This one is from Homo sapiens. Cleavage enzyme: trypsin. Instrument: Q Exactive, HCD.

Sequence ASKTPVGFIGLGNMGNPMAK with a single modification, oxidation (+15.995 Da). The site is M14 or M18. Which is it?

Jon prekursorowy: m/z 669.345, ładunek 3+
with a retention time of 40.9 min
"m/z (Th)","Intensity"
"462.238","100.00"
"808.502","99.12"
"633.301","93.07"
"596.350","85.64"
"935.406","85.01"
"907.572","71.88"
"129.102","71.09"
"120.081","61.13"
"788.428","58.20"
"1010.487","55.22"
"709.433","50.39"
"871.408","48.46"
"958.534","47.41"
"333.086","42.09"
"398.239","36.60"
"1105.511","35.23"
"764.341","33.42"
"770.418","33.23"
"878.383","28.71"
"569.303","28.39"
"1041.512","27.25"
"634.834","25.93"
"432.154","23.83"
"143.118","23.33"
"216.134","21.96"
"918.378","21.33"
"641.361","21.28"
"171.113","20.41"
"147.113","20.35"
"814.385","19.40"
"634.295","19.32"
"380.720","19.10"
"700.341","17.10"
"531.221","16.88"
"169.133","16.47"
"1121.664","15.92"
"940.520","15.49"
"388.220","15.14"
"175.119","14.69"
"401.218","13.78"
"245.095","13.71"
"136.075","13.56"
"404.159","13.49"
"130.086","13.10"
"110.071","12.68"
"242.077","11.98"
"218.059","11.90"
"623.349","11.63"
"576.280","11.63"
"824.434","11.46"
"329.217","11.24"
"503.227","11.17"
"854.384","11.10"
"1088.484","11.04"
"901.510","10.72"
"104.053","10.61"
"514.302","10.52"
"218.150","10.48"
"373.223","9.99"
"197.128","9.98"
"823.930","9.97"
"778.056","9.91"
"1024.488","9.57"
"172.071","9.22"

With the modification on M18 there is a fit to y4+ at 462.238, y5+ at 576.280 and y6+ at 633.301; with it on M14 there is not. Localized to M18: ASKTPVGFIGLGNMGNPM[Oxidation]AK.

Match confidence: 0.90
Next best: ASKTPVGFIGLGNMGNP[Oxidation]MAK (confidence 0.05)
Fragment assignments (first sequence): 104.05 = imm. M | 120.08 = imm. F | 129.10 = y1-H2O+ | 130.09 = y1-NH3+ | 143.12 = internal IG-CO | 147.11 = y1+ | 169.13 = internal PV-CO | 171.11 = internal IG | 172.07 = internal GN | 197.13 = internal PV | 216.13 = internal SK | 218.15 = y2+ | 245.10 = internal PM[Oxidation] | 388.22 = b4+ | 398.24 = y4-CH4SO+ | 401.22 = internal PVGF | 462.24 = y4+ | 514.30 = internal PVGFI | 569.30 = y6-CH4SO+ | 576.28 = y5+ | 623.35 = b7-H2O+ | 633.30 = y6+ | 641.36 = b7+ | 700.34 = y7-CH4SO+ | 764.34 = y7+ | 770.42 = b8-H2O+ | 788.43 = b8+ | 814.39 = y8-CH4SO+ | 871.41 = y9-CH4SO+ | 878.38 = y8+ | 901.51 = b9+ | 918.38 = y9-NH3+ | 935.41 = y9+ | 940.52 = b10-H2O+ | 958.53 = b10+ | 1041.51 = y11-CH4SO+ | 1088.48 = y11-NH3+ | 1105.51 = y11+